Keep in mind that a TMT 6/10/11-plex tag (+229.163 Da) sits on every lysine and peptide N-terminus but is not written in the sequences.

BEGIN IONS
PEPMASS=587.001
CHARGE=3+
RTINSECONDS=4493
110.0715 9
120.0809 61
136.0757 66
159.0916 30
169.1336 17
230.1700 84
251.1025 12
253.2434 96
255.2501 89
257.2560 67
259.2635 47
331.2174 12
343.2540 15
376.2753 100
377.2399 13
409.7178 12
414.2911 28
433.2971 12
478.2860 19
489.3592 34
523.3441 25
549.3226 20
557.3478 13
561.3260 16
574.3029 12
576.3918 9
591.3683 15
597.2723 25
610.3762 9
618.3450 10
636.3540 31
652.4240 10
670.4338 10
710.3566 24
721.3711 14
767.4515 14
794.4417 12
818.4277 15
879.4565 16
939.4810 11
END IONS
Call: TFASWGIDYLK
Conf.: secure
Formula: C79[13C]8H129N15[15N]2O21 | Bonds covered: 9 of 10 | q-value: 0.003
Peaks accounted for: y1 376.2753, whole tag 230.1700, imm. Y 136.0757, imm. F 120.0809, y2 489.3592, b4 636.3540, imm. W 159.0916, b3 549.3226, b2 478.2860, b6 879.4565, y4 767.4515, b1 331.2174, b4-H2O 618.3450, y3 652.4240

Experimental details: Organism: Lathyrus oleraceus subsp. oleraceus. Sample details: material: seed protein isolate. Proteins were cut into peptides with trypsin. Mass spectrometer used: Q Exactive.